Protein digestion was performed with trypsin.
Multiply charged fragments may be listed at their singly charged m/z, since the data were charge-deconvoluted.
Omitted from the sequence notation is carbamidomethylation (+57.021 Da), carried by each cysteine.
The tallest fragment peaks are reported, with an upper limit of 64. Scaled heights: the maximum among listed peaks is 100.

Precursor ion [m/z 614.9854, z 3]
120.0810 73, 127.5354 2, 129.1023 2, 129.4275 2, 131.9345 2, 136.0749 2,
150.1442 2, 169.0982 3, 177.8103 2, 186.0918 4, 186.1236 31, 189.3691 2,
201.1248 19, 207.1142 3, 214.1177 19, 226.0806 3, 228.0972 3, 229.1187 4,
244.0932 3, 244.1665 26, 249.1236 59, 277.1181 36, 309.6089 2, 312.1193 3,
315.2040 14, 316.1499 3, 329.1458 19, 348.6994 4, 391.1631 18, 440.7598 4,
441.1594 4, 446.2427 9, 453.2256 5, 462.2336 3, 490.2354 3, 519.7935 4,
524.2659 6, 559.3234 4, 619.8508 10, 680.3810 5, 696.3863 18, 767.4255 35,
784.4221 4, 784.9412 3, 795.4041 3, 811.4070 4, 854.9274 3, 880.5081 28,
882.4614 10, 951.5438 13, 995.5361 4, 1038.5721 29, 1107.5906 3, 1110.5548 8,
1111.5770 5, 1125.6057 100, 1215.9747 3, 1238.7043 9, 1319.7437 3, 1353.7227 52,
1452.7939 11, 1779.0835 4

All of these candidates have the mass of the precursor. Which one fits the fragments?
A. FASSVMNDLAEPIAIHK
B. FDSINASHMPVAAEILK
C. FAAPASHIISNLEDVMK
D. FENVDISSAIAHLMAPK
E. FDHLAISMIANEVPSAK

D: FENVDISSAIAHLMAPK.

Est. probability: 0.99
What each peak is: 120.0810 F immonium | 129.1023 y1-H2O | 169.0982 AP internal | 186.1236 NV-CO internal | 201.1248 IS internal | 214.1177 NV internal | 226.0806 EN-H2O internal | 229.1187 DI internal | 244.0932 EN internal | 244.1665 y2 | 249.1236 a2 | 277.1181 b2 | 315.2040 y3 | 316.1499 DIS internal | 329.1458 NVD internal | 348.6994 y6(2+) | 391.1631 b3 | 440.7598 y8(2+) | 446.2427 y4 | 453.2256 AHLM internal | 462.2336 a4 | 490.2354 b4 | 519.7935 y10(2+) | 559.3234 y5 | 619.8508 y12(2+) | 696.3863 y6 | 767.4255 y7 | 880.5081 y8 | 951.5438 y9 | 1038.5721 y10 | 1107.5906 y11-H2O | 1125.6057 y11 | 1238.7043 y12 | 1353.7227 y13 | 1452.7939 y14